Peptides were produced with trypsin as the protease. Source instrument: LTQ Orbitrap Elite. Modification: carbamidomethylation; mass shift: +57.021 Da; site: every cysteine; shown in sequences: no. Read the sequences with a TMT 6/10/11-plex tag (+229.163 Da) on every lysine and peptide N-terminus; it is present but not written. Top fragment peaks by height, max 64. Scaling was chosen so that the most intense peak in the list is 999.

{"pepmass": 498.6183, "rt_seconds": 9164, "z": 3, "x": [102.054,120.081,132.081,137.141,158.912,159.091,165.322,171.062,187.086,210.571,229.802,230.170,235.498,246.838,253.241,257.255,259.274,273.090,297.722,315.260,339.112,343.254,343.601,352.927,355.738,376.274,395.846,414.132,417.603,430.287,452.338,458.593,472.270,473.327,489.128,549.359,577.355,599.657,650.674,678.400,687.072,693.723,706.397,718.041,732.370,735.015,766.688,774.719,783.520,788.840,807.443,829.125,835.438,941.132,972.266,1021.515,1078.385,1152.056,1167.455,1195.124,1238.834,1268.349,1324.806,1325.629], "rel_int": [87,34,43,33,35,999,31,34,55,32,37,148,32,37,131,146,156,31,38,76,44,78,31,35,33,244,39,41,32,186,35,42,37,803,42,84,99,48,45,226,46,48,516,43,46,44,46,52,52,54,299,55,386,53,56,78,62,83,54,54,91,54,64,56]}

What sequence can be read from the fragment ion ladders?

The precursor, m/z 498.6183 with charge state 3+, has neutral mass 1492.833 Da.

The b series goes from the N-terminus, and its starting value is a proton (1.007):
b1 343.254: +342.247 = L/I with the terminal +229.16
b2 430.287: +87.033 = S
b3 577.355: +147.068 = F
b4 706.397: +129.042 = E
b5 835.438: +129.041 = E
b6 1021.515: +186.077 = W
Last b ion to MH+ minus water: 454.31 = a gap that could be K(+229.16) + P

The steps fix LSFEEW{454.31}, where a mass stands for residues that they leave open. Each L may be isoleucine.

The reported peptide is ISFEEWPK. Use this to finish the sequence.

Gap 454.31 -> PK[TMT6plex] (454.311)
Whole peptide: calculated 1492.833 Da, measured 1492.833.

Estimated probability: 99%
Peak labels: immonium E at 102.054; immonium F at 120.081; immonium W at 159.091; whole tag at 230.170; a(1) at 315.260; b(1) at 343.254; y(1) at 376.274; b(2) at 430.287; y(2) at 473.327; a(3) at 549.359; b(3) at 577.355; a(4) at 678.400; b(4) at 706.397; a(5) at 807.443; b(5) at 835.438; b(6) at 1021.515